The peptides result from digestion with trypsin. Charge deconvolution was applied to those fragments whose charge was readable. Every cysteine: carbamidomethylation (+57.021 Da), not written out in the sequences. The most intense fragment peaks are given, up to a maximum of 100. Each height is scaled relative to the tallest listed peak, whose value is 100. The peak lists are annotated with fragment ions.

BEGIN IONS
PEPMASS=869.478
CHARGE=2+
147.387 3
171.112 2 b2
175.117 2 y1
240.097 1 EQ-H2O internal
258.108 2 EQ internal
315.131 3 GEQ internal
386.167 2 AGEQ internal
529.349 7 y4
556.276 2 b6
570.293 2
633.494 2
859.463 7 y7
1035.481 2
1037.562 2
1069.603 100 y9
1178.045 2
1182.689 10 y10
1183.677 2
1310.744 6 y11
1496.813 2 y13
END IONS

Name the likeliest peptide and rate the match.
VAAGEQLPLSQDQIIR [secure]

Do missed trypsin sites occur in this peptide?
Zero.

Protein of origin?
Methylcrotonoyl-CoA carboxylase subunit alpha, mitochondrial (LOC126911256, A0A9R0EXI1, Spodoptera frugiperda), residues 351 to 366 (not unique: other genes encoding it, 2).